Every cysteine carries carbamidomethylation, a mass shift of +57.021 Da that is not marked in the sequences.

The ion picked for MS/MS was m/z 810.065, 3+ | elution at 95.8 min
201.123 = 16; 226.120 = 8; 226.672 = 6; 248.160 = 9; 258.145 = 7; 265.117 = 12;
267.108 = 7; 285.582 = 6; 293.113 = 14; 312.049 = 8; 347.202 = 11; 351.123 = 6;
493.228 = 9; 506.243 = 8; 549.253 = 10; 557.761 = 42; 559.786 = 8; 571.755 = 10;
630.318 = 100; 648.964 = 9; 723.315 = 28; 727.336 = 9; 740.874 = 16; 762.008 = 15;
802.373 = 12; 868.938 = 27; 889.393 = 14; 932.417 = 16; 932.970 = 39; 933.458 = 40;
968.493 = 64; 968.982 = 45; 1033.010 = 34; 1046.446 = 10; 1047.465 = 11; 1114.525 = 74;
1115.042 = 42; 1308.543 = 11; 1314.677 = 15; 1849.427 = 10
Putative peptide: SLYEAQQQRPIPQSGDPADATR (0.99)
Chemical formula: C102H162N32O37
Calculated monoisotopic mass: 2427.1779 Da
Matched intensity: 63%
Backbone bonds with an ion: 11 of 21
Taxon: Homo sapiens
Observed mass: 2427.173 Da
Marked peaks:
b2	201.123
internal PQ	226.120
internal YE-CO	265.117
internal YE	293.113
y3	347.202
b4	493.228
y11-NH3²⁺	549.253
y11²⁺	557.761
y6	630.318
y7-H2O	727.336
y14²⁺	740.874
y8	802.373
y16²⁺	868.938
y9	889.393
y17²⁺	932.970
y18²⁺	968.493
y19²⁺	1033.010
y11	1114.525
b11	1314.677

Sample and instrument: Taxonomy: Homo sapiens. Sample conditions: material: cell lysate tryptic digest; method: 1D RP UHPLC-MS/MS, 600 min gradient. Peptides were fragmented with HCD.